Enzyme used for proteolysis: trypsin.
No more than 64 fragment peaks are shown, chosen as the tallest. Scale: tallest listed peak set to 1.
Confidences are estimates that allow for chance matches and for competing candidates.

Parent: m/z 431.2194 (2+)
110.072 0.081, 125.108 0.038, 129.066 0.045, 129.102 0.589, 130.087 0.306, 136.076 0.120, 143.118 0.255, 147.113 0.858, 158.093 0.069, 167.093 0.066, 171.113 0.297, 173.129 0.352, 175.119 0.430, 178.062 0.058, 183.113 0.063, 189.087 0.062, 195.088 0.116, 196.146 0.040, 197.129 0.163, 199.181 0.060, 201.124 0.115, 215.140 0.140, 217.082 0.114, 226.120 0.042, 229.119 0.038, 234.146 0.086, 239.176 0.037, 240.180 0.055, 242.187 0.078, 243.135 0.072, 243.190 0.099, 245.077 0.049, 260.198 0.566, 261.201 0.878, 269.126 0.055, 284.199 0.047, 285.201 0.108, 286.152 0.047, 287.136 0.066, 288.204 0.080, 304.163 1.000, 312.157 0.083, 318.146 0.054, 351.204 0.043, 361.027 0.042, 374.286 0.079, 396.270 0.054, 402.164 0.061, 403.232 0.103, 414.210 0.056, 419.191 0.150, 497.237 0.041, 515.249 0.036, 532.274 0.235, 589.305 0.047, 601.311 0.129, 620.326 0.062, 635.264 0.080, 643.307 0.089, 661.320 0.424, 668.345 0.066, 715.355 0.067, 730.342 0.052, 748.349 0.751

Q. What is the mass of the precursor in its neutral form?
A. 860.424 Da [(m/z − 1.00728) × 2].

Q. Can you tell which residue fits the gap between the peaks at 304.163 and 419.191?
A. The gap equals 115.028 and corresponds to aspartate (D), which has a residue mass of 115.027.

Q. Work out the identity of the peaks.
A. 158.093 (y1-NH3+) | 173.129 (a2+) | 175.119 (y1+) | 183.113 (b2-H2O+) | 201.124 (b2+) | 286.152 (y2-H2O+) | 287.136 (y2-NH3+) | 304.163 (y2+) | 312.157 (b3-H2O+) | 402.164 (y3-NH3+) | 419.191 (y3+) | 515.249 (y4-NH3+) | 532.274 (y4+) | 643.307 (y5-H2O+) | 661.320 (y5+) | 730.342 (y6-H2O+) | 748.349 (y6+)

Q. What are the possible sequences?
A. LSEIDER - very high

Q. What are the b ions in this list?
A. b2.